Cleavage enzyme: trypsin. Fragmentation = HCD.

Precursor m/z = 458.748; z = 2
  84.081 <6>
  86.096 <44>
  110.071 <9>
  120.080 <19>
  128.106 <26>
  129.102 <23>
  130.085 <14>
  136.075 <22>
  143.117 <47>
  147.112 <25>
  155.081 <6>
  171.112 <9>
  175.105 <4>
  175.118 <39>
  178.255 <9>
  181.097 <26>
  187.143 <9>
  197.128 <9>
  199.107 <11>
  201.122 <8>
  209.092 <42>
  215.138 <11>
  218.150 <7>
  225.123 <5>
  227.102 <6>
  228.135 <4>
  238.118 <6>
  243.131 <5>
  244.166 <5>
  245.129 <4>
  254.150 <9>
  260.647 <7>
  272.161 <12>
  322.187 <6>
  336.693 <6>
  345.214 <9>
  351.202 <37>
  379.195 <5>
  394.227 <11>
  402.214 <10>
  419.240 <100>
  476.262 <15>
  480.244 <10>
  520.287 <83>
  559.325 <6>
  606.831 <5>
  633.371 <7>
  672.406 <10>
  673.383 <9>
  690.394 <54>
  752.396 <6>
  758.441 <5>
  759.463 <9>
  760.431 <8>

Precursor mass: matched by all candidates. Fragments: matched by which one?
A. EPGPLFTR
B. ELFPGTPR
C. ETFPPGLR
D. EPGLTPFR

D fits best. Matching b and y ions: 5 for A, 3 for B, 2 for C and 9 for D.

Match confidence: 0.99
Assigned peaks: 175.118 [y1+]; 322.187 [y2+]; 419.240 [y3+]; 520.287 [y4+]; 260.647 [y4++]; 633.371 [y5+]; 690.394 [y6+]; 394.227 [y7++]; 227.102 [b2+]; 402.214 [y3-NH3+]; 336.693 [y6-H2O++]; 209.092 [b2-H2O+]; 379.195 [b4-H2O+]; 480.244 [b5-H2O+]; 199.107 [a2+]; 143.117 [internal GL-CO]; 155.081 [internal PG]; 171.112 [internal GL]; 187.143 [internal LT-CO]; 197.128 [internal LT-H2O]; 215.138 [internal LT]; 245.129 [internal PF]; 254.150 [internal GLT-H2O]; 272.161 [internal GLT]; 86.096 [Imm-L/I]; 120.080 [Imm-F]